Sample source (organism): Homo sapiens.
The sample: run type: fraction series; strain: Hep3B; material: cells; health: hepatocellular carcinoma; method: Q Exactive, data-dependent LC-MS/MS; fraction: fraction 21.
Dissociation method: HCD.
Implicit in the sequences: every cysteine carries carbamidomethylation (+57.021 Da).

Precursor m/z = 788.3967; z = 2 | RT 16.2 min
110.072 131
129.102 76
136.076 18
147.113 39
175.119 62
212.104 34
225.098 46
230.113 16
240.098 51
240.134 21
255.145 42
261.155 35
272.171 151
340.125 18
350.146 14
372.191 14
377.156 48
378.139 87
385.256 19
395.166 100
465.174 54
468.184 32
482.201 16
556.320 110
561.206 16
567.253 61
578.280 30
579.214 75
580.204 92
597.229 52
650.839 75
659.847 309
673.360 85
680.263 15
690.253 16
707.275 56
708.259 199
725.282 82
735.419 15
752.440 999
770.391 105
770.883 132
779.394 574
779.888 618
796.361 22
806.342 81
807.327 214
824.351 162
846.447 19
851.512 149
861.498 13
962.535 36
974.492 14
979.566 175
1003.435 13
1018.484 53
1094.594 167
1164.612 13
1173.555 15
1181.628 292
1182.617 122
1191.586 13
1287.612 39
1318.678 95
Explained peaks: 175.119 (y1), 272.171 (y2), 385.256 (y3), 556.320 (y5), 752.440 (y7), 851.512 (y8), 979.566 (y9), 1094.594 (y10), 1181.628 (y11), 1318.678 (y12), 659.847 (y12^2), 395.166 (b3), 482.201 (b4), 597.229 (b5), 725.282 (b6), 824.351 (b7), 255.145 (y2-NH3), 735.419 (y7-NH3), 962.535 (y9-NH3), 1164.612 (y11-NH3), 650.839 (y12-H2O^2), 240.098 (b2-H2O), 377.156 (b3-H2O), 378.139 (b3-NH3), 465.174 (b4-NH3), 579.214 (b5-H2O), 580.204 (b5-NH3), 707.275 (b6-H2O), 708.259 (b6-NH3), 806.342 (b7-H2O), 807.327 (b7-NH3), 1003.435 (b9-NH3), 230.113 (a2), 796.361 (a7), 779.394 (prec-H2O^2), 779.888 (prec-NH3^2), 225.098 (int. HS), 340.125 (int. HSD), 468.184 (int. HSDQ), 110.072 (H immonium)
Call: QEHSDQVPVGNIPR
Conf.: secure, 99%
Modified residues: none
Calculated mass: 1574.7801 Da
Intensity explained: 85%
Backbone bonds with an ion: 10 of 13
Protein: DNA replication licensing factor MCM7 (MCM7, P33993)
Protein positions: 238-251
Species: Homo sapiens
Measured neutral mass: 1574.779 Da